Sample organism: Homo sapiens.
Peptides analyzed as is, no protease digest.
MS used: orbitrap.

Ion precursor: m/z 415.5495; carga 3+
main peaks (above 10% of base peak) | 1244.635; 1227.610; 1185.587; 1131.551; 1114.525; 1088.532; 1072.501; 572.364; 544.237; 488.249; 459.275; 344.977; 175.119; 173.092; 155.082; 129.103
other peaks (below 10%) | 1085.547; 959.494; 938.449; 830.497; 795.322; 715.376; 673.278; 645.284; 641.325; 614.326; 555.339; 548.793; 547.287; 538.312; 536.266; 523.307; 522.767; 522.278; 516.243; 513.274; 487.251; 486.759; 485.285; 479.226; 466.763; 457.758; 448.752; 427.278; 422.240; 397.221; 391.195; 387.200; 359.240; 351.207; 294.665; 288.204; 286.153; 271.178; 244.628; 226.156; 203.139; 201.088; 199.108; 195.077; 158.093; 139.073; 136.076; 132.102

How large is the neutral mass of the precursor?
In daltons, 1243.627, from (m/z − 1.00728) × 3.

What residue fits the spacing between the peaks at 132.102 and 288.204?
For a gap of 156.102, the match is arginine (R), with residue mass 156.101.

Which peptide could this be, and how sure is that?
REEEEQRRI, firm

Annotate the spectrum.
ion	m/z
y1	132.102
y2-NH3	271.178
b2	286.153
y2	288.204
y5^2	351.207
a3	387.200
y3-NH3	427.278
b7^2	479.226
a4	516.243
b4	544.237
y4-NH3	555.339
y4	572.364
a5	645.284
b5	673.278
y7	959.494
y8	1088.532
parent	1244.635

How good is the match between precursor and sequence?
The theoretical m/z is 415.5496, which gives an error of -0.2 ppm.